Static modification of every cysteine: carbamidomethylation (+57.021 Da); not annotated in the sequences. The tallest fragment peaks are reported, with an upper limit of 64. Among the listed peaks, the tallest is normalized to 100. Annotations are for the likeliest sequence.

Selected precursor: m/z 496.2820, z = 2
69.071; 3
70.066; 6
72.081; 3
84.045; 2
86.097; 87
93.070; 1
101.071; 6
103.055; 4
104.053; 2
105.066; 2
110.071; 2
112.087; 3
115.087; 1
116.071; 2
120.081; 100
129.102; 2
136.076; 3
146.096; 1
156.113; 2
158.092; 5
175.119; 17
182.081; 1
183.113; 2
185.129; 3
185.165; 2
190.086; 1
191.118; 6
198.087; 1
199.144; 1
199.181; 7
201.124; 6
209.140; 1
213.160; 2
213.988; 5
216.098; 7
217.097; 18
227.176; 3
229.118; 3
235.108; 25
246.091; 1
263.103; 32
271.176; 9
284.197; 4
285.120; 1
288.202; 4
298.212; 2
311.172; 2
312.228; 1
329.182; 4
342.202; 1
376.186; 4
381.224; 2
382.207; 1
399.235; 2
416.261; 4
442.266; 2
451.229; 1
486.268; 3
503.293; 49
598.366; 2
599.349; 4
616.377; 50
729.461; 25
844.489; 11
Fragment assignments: 84.045 imm Q-NH3, 86.097 imm L/I, 101.071 imm Q, 112.087 imm R-NH3, 120.081 imm F, 158.092 y1-NH3, 175.119 y1, 183.113 internal LS-H2O, 198.087 internal SQ-H2O, 199.181 internal IL-CO, 201.124 internal LS, 216.098 internal SQ, 227.176 internal IL, 229.118 internal DI, 235.108 a2, 263.103 b2, 271.176 y2-NH3, 288.202 y2, 311.172 internal LSQ-H2O, 329.182 internal LSQ, 342.202 internal DIL, 376.186 b3, 399.235 y3-NH3, 416.261 y3, 442.266 internal ILSQ, 486.268 y4-NH3, 503.293 y4, 598.366 y5-H2O, 599.349 y5-NH3, 616.377 y5, 729.461 y6, 844.489 y7
Candidate: FDILSQLR [0.99]
Modified residues: none
Theoretical neutral mass: 990.5498 Da
Error: -0.4 ppm
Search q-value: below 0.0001
Order taken from the database: none

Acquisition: Source organism: Staphylococcus aureus. The study asks how a phage-resistant clinical Staphylococcus aureus strain of sequence type 239 responds to infection with a Herelleviridae phage. Exponential cultures were either infected with phage vB_SauM-515A1 at MOI 10 or left uninfected for 30 min, in three biological replicates, and analysed by proteomics alongside transcriptomics. Sample details: strain: SA191REV (sequence type 239); material: cells; medium: LB. Proteins were cut into peptides with trypsin. The instrument used was Q Exactive HF.